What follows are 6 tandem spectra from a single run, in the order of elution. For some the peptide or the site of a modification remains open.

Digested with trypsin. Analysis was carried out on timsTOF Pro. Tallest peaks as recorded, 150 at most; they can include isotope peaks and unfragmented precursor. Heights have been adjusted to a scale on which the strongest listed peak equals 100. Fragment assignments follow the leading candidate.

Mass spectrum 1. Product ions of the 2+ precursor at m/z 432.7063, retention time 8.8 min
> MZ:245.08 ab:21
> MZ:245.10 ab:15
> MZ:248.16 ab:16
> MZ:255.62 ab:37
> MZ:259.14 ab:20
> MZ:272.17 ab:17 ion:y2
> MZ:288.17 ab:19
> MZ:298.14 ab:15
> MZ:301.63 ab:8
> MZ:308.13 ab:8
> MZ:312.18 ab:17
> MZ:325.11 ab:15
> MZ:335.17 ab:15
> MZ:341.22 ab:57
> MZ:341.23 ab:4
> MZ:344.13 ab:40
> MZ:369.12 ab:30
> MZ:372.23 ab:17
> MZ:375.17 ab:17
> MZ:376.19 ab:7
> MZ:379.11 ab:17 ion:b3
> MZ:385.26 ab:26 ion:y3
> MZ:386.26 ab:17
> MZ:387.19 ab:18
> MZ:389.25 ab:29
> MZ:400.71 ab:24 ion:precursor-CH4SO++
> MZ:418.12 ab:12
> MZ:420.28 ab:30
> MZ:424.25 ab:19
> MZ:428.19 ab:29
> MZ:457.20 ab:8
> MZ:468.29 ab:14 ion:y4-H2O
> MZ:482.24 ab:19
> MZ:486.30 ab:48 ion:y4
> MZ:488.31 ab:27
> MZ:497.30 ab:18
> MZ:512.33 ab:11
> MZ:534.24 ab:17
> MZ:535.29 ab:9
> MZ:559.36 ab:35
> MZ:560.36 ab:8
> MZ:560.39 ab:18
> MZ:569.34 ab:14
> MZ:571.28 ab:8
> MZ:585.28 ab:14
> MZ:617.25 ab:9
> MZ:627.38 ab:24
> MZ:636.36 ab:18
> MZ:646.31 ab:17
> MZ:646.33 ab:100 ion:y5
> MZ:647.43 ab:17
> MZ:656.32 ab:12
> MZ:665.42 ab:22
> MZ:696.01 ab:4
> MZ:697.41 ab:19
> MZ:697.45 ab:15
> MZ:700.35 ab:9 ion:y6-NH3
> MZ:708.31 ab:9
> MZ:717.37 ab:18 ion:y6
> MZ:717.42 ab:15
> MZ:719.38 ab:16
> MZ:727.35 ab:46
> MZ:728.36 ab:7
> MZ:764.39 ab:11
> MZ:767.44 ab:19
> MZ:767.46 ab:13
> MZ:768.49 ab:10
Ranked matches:
* M[Oxidation]AC[Carbamidomethyl]TLPR (confidence 90%)
Share of listed intensity explained: 21%

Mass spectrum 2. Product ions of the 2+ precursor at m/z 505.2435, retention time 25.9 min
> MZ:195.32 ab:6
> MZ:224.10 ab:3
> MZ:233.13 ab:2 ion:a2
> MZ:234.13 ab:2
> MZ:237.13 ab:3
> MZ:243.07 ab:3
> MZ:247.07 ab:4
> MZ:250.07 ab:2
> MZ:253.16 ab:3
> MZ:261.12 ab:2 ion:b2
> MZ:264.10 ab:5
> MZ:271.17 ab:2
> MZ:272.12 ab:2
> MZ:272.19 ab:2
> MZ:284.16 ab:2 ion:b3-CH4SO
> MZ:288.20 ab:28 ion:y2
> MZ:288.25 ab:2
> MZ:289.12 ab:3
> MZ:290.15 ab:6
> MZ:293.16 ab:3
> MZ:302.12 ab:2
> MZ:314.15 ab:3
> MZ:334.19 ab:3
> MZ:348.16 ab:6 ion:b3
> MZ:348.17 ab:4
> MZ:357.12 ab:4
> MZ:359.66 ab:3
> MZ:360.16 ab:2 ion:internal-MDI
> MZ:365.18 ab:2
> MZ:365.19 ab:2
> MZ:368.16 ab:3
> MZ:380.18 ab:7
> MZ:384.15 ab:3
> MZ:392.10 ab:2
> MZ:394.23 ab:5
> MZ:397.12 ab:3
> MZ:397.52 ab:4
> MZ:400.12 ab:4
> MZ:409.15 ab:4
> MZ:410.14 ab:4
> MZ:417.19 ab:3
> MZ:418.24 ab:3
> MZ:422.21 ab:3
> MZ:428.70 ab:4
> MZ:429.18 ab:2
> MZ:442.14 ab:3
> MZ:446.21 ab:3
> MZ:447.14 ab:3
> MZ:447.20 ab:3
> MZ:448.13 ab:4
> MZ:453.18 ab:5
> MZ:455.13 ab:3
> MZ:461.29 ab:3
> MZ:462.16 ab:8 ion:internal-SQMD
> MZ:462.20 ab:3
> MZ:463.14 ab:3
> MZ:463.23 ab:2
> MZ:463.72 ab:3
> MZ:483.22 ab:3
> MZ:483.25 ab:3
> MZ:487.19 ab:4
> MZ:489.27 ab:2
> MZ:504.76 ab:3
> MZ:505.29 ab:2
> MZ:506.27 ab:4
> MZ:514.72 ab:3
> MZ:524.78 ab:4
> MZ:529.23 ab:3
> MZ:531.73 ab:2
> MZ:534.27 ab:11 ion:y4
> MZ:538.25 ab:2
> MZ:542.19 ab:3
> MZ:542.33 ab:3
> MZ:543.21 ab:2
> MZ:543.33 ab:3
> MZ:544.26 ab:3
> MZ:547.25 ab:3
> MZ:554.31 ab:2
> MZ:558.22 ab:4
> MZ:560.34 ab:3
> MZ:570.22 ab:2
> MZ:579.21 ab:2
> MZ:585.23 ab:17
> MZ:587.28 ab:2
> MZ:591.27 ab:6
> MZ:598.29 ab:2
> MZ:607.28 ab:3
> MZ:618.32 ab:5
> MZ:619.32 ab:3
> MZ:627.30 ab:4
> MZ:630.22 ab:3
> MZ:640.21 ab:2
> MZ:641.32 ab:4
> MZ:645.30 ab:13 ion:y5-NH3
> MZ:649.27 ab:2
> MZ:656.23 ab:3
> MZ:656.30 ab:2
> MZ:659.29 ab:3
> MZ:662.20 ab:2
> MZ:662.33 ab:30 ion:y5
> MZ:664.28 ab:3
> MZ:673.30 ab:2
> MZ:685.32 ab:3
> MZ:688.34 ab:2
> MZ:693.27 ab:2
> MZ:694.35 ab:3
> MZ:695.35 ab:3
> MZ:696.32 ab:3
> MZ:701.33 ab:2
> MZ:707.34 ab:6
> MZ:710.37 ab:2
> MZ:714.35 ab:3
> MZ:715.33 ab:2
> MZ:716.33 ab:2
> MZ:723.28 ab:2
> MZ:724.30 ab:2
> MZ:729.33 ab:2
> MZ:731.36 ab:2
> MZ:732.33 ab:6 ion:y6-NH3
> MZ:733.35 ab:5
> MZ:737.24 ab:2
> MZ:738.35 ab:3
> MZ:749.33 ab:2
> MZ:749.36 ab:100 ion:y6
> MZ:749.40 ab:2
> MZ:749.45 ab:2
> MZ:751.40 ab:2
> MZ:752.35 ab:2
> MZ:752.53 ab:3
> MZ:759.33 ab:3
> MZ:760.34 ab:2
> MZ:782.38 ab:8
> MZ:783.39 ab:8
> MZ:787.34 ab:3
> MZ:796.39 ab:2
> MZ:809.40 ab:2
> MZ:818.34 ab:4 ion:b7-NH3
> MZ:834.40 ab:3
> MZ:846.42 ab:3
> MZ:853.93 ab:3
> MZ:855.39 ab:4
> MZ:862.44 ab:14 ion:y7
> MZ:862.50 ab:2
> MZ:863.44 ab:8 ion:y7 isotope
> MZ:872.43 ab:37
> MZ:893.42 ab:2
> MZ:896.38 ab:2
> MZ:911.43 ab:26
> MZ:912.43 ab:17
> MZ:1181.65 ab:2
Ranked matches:
* M[Oxidation]ISQMDIR (confidence 75%)

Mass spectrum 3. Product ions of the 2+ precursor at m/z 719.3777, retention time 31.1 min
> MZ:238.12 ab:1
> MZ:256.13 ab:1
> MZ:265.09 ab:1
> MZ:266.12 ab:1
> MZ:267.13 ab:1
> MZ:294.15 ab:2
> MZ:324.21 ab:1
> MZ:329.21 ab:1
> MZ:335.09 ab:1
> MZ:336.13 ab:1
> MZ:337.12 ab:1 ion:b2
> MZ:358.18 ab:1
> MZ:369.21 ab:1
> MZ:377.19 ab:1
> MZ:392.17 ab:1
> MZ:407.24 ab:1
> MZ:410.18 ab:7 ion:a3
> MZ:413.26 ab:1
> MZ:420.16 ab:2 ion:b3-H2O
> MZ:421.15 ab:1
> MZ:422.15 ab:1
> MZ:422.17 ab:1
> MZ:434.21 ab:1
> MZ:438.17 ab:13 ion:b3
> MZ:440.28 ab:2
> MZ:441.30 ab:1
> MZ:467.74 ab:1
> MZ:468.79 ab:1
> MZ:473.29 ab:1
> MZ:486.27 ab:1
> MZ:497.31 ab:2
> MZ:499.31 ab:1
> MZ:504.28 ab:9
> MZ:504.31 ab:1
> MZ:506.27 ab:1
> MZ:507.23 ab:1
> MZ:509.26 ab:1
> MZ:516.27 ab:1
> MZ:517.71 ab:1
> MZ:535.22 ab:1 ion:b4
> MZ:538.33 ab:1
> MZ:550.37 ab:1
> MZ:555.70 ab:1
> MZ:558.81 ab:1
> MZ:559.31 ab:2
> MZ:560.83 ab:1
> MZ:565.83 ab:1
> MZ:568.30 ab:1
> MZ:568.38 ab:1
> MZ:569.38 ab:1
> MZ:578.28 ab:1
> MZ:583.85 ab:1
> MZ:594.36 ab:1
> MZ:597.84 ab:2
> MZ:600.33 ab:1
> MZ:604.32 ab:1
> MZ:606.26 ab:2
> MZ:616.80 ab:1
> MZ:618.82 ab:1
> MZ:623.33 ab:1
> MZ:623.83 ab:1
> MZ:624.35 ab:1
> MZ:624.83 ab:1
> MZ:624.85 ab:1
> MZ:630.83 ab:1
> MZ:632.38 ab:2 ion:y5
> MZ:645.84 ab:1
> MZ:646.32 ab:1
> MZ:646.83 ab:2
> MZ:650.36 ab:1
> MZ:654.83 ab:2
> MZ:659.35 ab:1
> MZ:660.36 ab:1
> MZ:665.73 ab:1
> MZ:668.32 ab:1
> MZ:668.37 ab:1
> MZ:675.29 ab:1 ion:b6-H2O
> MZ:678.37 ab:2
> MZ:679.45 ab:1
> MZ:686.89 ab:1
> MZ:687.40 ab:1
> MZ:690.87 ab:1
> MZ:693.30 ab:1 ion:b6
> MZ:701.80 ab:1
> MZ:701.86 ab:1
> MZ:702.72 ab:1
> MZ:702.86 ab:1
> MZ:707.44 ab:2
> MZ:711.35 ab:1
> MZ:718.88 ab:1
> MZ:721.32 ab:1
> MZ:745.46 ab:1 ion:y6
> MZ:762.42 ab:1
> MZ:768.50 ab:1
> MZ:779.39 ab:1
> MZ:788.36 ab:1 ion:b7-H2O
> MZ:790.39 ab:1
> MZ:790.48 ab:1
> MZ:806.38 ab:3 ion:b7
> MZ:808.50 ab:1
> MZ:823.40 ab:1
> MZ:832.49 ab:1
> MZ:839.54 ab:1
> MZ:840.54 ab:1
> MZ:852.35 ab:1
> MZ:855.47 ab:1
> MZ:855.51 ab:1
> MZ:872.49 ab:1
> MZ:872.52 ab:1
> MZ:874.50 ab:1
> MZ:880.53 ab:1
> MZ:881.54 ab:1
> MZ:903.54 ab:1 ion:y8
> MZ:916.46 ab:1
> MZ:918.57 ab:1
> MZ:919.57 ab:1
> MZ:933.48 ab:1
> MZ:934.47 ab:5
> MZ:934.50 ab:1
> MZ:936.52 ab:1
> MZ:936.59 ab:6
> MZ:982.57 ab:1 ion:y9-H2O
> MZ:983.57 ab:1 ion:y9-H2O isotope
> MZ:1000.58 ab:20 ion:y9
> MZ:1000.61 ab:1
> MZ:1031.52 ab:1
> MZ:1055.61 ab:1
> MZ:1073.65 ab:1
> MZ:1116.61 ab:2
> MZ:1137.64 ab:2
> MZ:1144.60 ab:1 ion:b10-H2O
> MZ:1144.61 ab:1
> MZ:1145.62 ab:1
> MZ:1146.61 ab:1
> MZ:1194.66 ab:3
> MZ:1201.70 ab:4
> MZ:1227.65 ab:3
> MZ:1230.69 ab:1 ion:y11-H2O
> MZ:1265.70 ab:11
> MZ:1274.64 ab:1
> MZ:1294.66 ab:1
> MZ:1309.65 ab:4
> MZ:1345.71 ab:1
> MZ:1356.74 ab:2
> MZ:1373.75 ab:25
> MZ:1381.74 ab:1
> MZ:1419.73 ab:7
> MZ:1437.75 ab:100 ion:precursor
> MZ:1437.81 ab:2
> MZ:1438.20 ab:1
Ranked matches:
* [Acetyl]-M[Oxidation]FTPSALSRITR (confidence 50%)

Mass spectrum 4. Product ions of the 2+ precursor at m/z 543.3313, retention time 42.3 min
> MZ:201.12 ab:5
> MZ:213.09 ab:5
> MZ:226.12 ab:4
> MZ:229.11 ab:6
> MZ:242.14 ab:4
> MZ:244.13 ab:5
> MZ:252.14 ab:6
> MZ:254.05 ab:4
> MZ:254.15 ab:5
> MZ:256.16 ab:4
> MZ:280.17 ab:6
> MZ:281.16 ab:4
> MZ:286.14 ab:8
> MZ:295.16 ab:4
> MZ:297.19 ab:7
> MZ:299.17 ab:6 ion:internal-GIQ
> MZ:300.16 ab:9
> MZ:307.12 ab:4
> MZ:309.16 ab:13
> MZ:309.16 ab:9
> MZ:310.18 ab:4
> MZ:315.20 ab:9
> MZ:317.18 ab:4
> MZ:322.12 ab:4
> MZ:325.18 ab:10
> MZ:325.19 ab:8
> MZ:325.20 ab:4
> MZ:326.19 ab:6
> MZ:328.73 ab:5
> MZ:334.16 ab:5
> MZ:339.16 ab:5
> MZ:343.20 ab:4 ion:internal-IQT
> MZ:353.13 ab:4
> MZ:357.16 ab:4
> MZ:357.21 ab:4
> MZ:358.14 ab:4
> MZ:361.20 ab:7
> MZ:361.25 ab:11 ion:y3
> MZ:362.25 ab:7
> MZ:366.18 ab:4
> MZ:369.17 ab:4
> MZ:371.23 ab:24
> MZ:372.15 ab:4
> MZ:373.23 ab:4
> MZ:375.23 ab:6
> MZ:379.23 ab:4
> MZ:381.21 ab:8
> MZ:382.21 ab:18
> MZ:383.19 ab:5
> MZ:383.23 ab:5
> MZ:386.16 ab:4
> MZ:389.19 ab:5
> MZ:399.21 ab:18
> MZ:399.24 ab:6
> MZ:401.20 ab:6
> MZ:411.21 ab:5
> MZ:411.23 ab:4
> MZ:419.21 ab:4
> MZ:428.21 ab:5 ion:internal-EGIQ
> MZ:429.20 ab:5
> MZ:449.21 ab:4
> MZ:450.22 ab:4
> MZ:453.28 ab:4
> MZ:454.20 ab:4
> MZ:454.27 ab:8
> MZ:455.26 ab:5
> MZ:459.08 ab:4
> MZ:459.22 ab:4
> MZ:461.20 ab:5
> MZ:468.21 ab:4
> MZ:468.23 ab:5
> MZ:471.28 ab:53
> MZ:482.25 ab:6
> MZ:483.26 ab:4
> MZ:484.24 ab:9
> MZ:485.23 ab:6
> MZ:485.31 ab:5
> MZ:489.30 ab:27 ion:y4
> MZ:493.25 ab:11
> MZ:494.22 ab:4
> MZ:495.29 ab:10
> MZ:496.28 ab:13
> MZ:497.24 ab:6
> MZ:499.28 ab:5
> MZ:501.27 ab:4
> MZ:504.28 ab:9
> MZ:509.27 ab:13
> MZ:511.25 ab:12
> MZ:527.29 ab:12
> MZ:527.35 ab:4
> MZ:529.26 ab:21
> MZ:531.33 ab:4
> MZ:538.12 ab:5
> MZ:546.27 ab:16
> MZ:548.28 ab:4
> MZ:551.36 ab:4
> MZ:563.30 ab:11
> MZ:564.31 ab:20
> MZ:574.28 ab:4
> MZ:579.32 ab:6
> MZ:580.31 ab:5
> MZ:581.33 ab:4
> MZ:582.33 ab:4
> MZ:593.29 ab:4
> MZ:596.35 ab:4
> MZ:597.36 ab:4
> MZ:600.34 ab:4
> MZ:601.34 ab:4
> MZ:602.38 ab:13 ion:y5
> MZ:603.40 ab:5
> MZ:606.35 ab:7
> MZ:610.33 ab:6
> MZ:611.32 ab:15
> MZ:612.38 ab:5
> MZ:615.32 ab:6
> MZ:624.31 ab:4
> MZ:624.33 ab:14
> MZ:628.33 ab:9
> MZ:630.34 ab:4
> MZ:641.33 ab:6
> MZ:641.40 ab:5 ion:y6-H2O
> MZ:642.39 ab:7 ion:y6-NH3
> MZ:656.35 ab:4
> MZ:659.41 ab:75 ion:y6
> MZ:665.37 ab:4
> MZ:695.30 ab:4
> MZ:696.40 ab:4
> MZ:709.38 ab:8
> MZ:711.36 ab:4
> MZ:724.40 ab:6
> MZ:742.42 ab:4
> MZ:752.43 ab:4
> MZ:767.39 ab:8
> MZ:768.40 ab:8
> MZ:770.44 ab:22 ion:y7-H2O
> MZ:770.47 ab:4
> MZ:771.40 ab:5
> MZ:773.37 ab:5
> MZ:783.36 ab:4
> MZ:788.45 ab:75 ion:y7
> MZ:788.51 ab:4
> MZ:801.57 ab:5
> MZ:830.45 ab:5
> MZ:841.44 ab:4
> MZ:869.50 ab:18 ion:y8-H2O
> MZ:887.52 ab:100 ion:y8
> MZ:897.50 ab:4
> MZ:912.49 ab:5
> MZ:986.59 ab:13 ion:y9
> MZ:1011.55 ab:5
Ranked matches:
* VVVEGIQTIK (confidence 99%)
Share of listed intensity explained: 30%

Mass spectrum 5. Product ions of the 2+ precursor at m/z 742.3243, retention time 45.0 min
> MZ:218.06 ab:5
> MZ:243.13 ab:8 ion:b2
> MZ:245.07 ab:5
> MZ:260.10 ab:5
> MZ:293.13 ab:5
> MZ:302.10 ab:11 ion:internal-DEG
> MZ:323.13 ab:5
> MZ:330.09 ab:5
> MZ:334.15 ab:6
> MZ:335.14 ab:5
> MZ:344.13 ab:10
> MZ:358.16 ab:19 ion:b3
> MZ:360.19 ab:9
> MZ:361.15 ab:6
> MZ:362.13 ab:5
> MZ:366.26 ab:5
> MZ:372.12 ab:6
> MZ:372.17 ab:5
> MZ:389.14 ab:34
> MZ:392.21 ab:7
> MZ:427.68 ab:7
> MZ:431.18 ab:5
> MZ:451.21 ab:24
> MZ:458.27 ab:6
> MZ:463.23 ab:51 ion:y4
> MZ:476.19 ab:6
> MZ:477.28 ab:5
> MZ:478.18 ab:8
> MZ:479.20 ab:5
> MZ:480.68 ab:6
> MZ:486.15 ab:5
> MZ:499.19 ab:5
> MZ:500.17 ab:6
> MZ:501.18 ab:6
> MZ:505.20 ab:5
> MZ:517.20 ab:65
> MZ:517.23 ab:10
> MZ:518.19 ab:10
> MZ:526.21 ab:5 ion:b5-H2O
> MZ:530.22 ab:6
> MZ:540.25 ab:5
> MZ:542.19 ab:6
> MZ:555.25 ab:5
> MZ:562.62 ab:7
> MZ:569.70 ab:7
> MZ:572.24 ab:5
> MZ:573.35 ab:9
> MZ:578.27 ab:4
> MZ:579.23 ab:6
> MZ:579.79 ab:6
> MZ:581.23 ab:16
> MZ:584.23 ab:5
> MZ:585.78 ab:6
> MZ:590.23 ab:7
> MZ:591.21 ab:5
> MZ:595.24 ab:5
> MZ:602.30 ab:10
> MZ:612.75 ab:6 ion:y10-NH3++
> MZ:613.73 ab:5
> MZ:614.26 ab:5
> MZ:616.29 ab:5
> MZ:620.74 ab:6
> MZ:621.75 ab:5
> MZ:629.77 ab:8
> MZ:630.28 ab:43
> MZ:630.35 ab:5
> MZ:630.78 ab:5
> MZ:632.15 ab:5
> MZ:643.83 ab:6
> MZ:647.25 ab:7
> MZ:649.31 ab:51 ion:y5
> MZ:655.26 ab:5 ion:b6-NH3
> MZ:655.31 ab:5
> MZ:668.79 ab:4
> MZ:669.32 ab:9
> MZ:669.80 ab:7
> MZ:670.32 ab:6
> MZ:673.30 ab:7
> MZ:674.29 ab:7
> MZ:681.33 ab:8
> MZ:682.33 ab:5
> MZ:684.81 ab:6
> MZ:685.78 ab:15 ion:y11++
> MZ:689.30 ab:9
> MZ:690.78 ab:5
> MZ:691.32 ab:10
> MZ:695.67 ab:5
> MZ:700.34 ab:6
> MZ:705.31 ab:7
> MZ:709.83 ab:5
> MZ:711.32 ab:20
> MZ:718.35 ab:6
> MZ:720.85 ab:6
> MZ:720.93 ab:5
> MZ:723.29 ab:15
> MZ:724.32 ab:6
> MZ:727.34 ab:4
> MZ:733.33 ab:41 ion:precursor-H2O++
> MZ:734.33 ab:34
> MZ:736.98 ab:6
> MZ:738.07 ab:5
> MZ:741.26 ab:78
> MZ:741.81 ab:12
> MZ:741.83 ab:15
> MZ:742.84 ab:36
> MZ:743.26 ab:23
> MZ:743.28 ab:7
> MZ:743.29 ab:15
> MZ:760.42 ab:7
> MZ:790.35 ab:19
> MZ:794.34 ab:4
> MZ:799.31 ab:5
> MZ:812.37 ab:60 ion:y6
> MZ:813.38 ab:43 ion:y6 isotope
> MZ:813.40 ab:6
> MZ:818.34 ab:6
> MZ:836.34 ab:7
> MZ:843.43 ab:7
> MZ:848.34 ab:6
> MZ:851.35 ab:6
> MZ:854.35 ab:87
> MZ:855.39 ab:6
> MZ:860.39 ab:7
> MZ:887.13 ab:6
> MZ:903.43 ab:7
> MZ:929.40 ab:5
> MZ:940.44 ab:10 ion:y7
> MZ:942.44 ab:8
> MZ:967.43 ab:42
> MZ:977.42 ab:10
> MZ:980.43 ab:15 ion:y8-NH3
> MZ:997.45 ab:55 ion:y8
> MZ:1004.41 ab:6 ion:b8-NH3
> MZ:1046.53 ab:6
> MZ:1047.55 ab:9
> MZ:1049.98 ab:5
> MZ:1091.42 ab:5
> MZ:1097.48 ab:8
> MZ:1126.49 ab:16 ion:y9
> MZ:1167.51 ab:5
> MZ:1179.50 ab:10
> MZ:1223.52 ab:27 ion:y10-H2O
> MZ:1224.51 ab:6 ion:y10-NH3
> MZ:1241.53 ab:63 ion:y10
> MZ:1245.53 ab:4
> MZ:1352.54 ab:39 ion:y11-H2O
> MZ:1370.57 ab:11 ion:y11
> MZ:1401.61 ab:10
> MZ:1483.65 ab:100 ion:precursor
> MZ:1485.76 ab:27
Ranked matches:
* LEDEGQYWC[Carbamidomethyl]GVK (confidence 98%)
Share of listed intensity explained: 34%

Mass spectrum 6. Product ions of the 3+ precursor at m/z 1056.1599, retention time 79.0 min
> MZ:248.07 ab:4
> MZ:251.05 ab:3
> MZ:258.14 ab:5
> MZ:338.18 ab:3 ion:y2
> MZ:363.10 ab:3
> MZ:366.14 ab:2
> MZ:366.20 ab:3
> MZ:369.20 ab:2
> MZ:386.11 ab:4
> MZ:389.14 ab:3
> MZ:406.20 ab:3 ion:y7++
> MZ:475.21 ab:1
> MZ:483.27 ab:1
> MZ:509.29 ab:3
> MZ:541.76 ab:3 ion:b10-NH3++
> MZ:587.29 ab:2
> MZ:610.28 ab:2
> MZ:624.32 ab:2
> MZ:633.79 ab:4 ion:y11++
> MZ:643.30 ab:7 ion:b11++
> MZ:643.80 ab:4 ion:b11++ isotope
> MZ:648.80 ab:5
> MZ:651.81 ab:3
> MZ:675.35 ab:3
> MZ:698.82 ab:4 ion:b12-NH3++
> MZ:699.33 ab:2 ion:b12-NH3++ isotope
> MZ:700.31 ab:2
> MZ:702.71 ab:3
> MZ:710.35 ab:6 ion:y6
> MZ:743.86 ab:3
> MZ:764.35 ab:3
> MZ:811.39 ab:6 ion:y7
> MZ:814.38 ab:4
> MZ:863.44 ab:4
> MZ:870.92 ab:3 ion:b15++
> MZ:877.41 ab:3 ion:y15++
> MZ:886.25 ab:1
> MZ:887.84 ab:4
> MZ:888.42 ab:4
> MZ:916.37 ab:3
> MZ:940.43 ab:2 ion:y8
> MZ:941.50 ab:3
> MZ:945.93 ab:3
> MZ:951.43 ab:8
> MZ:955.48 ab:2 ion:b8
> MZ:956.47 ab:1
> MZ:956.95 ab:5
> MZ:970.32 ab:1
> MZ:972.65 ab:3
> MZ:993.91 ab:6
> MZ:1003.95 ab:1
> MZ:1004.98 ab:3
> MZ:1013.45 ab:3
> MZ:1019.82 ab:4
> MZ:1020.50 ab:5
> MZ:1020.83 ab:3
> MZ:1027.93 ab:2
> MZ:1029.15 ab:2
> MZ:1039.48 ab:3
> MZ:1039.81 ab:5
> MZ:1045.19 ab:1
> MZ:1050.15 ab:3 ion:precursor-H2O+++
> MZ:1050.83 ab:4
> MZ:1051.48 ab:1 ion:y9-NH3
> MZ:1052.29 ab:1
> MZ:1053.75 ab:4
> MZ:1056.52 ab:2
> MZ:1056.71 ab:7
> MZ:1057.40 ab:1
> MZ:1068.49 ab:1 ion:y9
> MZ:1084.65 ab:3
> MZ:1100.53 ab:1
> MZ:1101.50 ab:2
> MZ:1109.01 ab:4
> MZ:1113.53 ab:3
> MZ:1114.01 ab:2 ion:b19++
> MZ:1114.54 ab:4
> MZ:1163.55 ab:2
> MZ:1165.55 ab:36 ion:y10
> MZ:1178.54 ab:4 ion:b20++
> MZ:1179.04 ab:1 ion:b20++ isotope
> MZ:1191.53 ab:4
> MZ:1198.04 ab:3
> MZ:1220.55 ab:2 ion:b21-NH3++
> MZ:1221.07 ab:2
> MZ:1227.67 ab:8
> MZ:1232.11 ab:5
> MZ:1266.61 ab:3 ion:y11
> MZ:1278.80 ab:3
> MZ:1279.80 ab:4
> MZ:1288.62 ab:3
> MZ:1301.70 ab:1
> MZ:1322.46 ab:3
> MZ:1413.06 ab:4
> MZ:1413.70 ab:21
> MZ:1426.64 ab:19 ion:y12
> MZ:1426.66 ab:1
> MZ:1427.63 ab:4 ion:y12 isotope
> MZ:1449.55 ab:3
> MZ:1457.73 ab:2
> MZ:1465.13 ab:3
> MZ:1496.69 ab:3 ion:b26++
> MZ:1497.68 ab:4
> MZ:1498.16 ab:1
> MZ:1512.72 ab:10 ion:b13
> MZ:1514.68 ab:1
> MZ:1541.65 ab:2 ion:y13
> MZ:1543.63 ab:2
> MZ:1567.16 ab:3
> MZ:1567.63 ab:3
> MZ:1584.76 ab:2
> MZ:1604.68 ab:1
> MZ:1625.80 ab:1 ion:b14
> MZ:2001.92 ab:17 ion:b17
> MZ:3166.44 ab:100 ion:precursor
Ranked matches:
* RPDLPDNFSGWQVIDC[Carbamidomethyl]TPQETSDGLYR (confidence 98%)
Share of listed intensity explained: 50%